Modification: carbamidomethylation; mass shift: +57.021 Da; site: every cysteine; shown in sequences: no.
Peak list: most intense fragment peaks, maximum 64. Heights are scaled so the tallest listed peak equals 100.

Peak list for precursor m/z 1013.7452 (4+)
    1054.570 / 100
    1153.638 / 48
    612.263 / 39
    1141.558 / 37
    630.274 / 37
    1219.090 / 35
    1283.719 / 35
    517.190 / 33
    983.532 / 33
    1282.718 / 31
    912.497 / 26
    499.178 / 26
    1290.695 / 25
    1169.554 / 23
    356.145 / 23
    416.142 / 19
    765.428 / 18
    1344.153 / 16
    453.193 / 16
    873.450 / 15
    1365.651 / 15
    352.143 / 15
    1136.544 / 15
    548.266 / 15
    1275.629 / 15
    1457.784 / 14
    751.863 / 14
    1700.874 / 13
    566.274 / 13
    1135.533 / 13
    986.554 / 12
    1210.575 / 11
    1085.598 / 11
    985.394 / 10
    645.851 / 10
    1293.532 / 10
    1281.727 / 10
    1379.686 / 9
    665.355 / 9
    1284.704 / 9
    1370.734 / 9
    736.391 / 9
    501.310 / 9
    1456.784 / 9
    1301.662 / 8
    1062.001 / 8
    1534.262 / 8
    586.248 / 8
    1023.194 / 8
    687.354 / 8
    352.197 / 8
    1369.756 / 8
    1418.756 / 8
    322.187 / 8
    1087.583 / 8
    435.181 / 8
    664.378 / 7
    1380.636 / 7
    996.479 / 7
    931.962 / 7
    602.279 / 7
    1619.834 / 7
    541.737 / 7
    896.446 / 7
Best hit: M(+15.99)MHTIPEEPVLAHIVSQMENESNQHVAAFTYNVLR
Conf.: 80%
Competing matches: MM(+15.99)HTIPEEPVLAHIVSQMENESNQHVAAFTYNVLR - 15%
Positional isomers that this scan does not fully resolve.
Observed mass: 4050.952 Da
Assigned peaks for the first candidate: internal LAH 322.187; b3-CH4SO 352.143; internal HTI 352.197; internal PEE 356.145; b3 416.142; b4-CH4SO 453.193; b4-H2O 499.178; y4 501.310; b4 517.190; b9(2+) 541.737; b5-CH4SO 566.274; a5 602.279; b5-H2O 612.263; b5 630.274; y11(2+) 645.851; y5 664.378; internal PEEPVL 665.355; b13(2+) 751.863; y6 765.428; y23(3+) 896.446; y7 912.497; y16(2+) 931.962; y8 983.532; y17(2+) 996.479; y27(3+) 1023.194; y9 1054.570; y18(2+) 1062.001; y30(3+) 1141.558; y10 1153.638; y20(2+) 1169.554; y21-NH3(2+) 1210.575; y21(2+) 1219.090; y22(2+) 1275.629; y11 1290.695; b12-CH4SO 1301.662; y23(2+) 1344.153; b12 1365.651; y24(2+) 1379.686; y12 1418.756; y27(2+) 1534.262; y14 1619.834

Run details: Species listed for the study: Caenorhabditis elegans and Homo sapiens. The peptides come from proteins digested with trypsin. For these measurements the instrument was Q Exactive HF and fragmentation was done by HCD.